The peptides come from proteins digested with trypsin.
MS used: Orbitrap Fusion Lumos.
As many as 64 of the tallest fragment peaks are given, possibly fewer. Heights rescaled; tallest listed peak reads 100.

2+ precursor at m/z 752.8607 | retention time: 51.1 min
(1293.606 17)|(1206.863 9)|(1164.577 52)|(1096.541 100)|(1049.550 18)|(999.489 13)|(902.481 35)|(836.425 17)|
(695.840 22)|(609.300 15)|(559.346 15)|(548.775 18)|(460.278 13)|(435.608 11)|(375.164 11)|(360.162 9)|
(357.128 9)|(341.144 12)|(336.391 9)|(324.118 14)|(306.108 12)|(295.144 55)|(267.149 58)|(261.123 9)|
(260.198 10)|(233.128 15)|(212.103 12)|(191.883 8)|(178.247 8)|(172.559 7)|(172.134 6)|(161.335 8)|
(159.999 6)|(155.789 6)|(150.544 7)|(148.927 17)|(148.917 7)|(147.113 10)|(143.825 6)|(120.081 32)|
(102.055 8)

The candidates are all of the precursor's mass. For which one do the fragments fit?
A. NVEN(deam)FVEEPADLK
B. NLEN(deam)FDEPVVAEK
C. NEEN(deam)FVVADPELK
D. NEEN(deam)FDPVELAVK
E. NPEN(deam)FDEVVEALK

Answer: E
Matched b and y ions: 3 for A, 2 for B, 3 for C, 3 for D and 10 for E.

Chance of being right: 0.99
Marked peaks:
| m/z | ion |
|---|---|
| 1164.577 | y10 |
| 902.481 | y8 |
| 120.081 | Imm-F |
| 695.840 | y12^2 |
| 1049.550 | y9 |
| 559.346 | y5 |
| 324.118 | b3-NH3 |
| 460.278 | y4 |
| 341.144 | b3 |
| 212.103 | b2 |
| 260.198 | y2 |
| 147.113 | y1 |
| 102.055 | Imm-E |